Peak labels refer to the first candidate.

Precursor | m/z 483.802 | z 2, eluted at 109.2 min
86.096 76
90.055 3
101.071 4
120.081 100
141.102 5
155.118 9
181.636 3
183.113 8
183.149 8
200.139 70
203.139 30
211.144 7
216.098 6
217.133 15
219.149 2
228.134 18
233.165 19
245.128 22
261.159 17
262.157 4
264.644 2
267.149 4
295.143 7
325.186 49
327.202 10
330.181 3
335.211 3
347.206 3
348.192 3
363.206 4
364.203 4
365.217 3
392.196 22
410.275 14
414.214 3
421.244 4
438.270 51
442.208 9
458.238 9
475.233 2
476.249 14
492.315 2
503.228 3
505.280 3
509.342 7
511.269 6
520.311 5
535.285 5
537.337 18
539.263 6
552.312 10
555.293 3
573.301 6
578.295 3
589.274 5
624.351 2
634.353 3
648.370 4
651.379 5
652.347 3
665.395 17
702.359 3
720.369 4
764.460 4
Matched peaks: 90.055 y1 +A, 203.139 y2 +L, 228.134 b2 +NI, 325.186 b3 +P, 438.270 b4 +I, 552.312 b5 +N, 665.395 b6 +L, 764.460 b7 +V, 421.244 b4-NH3, 535.285 b5-NH3, 648.370 b6-NH3, 200.139 a2, 410.275 a4, 183.149 internal-IP-CO, 211.144 internal-IP, 327.202 internal-NLV, 537.337 internal-PINLV, 86.096 Imm-L/I
Match: NIPINLVLA (confidence 99%)
PTMs: none
Share of listed intensity explained: 51%
Neutral mass: 965.589 Da
Residues whose order the peaks leave open: N1-I2

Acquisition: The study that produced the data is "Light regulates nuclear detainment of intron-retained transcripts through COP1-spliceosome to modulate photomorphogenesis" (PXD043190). The sample was taken from Arabidopsis thaliana. Recorded for this sample: genotype: DCS2 overexpression (YFP tag); treatment: immunoprecipitation bait DCS2 (YFP tag). Proteins were proteolysed with trypsin. How were the spectra acquired? On Orbitrap Fusion, using HCD.